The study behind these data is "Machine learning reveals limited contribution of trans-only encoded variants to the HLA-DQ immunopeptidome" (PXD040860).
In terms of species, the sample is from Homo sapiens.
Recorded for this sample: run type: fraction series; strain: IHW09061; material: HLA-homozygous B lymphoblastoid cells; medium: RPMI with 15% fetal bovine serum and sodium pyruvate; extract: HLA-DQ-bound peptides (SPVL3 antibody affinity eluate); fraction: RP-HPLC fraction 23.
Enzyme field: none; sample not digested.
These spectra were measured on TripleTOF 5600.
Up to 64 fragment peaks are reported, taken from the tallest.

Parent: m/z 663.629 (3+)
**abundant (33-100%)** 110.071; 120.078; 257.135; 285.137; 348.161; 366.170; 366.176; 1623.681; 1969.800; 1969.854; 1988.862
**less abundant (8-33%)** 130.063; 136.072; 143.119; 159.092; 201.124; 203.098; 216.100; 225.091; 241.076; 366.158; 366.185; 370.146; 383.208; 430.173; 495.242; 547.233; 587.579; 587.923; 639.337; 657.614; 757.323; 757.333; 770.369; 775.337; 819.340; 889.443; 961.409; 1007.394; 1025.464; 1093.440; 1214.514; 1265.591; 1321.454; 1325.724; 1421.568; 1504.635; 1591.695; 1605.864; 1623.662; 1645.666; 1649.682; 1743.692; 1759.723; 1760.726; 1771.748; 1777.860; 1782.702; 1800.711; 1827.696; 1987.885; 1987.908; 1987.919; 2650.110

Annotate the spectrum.
383.21 -> y4+, 770.37 -> y7+, 1214.51 -> y10+, 1623.68 -> y13+, 1760.73 -> y14+, 587.58 -> y14+++, 366.18 -> b3+, 775.34 -> b6+, 961.41 -> b7+, 1743.69 -> b13+, 1800.71 -> b14+, 348.16 -> b3-H2O+, 495.24 -> b4-H2O+, 757.33 -> b6-H2O+, 1782.70 -> b14-H2O+, 201.12 -> a2+, 657.61 -> parent-H2O+++, 430.17 -> internal EHY, 110.07 -> H immonium, 120.08 -> F immonium, 136.07 -> Y immonium, 159.09 -> W immonium

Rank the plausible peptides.
EVHFFDWEEHYSHGLG 0.99